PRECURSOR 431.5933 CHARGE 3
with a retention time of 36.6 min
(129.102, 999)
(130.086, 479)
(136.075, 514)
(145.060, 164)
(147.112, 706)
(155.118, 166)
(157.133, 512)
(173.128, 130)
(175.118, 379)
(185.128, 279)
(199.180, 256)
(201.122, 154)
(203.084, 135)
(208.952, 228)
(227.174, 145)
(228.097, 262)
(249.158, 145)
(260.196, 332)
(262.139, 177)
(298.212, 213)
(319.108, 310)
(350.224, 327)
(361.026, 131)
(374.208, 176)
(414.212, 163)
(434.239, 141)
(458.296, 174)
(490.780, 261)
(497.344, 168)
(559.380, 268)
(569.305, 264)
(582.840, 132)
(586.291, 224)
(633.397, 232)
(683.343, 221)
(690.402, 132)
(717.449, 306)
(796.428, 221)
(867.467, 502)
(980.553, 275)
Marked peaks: 147.112 y1+ +K, 262.139 y2+ +D, 569.305 y5+ +HGL, 683.343 y6+ +N, 796.428 y7+ +L, 867.467 y8+ +A, 434.239 y8++, 980.553 y9+ +L, 490.780 y9++, 582.840 y11++ +AL, 497.344 b5+, 129.102 y1-H2O+, 130.086 y1-NH3+, 298.212 int(ALL)
Ranked matches:
* KALLALNHGLDK [99%]
Modifications: none | Chemical formula: C58H101N17O16 | Theoretical neutral mass: 1291.7612 Da | Error: -2.4 ppm | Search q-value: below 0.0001 | Protein match: Stromal interaction molecule 1 (STIM1, Q13586) | Taxon: Homo sapiens | Observed mass: 1291.758 Da

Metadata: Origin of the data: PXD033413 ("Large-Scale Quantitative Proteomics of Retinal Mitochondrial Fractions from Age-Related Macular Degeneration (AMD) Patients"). The sample originates from Homo sapiens. Conditions of this sample: material: retinal pigment epithelium, organelle-enriched fraction; clinical group: no AMD (Minnesota Grading System stage 1). Cleavage enzyme: trypsin. The mass spectrometer was Orbitrap Fusion Lumos.